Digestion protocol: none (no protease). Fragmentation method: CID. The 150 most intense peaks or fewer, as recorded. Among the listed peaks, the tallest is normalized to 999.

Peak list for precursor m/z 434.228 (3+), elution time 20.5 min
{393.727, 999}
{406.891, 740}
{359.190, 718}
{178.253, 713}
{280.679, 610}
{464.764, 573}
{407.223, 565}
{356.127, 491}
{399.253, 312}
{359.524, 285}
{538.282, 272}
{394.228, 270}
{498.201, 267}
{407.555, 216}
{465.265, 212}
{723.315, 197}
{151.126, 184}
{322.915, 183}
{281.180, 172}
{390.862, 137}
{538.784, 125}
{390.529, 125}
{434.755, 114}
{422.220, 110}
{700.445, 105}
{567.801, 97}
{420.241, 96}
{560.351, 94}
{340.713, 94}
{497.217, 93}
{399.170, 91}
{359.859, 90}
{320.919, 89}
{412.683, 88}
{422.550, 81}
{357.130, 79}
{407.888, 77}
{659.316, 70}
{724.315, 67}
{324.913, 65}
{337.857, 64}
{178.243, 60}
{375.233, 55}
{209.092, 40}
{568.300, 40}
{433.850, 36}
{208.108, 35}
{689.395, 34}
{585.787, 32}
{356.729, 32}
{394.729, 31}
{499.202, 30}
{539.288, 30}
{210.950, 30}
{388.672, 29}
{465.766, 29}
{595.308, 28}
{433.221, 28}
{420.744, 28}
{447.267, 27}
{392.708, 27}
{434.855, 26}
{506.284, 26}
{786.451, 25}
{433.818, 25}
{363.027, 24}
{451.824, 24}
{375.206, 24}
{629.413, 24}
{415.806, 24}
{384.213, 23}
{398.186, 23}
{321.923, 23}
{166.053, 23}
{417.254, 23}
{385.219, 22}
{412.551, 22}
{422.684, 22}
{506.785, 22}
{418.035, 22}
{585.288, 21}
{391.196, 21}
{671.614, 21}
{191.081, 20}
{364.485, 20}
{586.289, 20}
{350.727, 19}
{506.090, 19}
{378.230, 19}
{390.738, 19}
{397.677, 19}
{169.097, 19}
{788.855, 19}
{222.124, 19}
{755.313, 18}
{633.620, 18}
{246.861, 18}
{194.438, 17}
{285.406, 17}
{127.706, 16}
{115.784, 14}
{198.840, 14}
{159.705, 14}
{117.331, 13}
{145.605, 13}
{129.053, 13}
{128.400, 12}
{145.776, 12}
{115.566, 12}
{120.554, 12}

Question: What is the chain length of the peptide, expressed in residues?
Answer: Peptide length = 12 residues.

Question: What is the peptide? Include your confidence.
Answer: QPM(ox)AAPEGKRSL 99%

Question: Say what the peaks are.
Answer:
y3: 375.233
y5: 560.351
y5²⁺: 280.679
y6: 689.395
y7: 786.451
y7²⁺: 393.727
y9²⁺: 464.764
y10²⁺: 538.282
y10³⁺: 359.190
b11²⁺: 585.288
y8-H2O²⁺: 420.241
y10-CH4SO²⁺: 506.284
b2-H2O: 208.108
b2-NH3: 209.092
b3-NH3: 356.127
b5-H2O: 497.217
b5-NH3: 498.201
b7-H2O: 723.315
internal-AP: 169.097
y5²⁺ M+1: 281.180
b3-NH3 M+1: 357.130
y10³⁺ M+1: 359.524
y10³⁺ M+2: 359.859
y7²⁺ M+1: 394.228
y7²⁺ M+2: 394.729
y8-H2O²⁺ M+1: 420.744
y9²⁺ M+1: 465.265
y9²⁺ M+2: 465.766
b5-NH3 M+1: 499.202
y10-CH4SO²⁺ M+1: 506.785
y10²⁺ M+1: 538.784
y10²⁺ M+2: 539.288
b7-H2O M+1: 724.315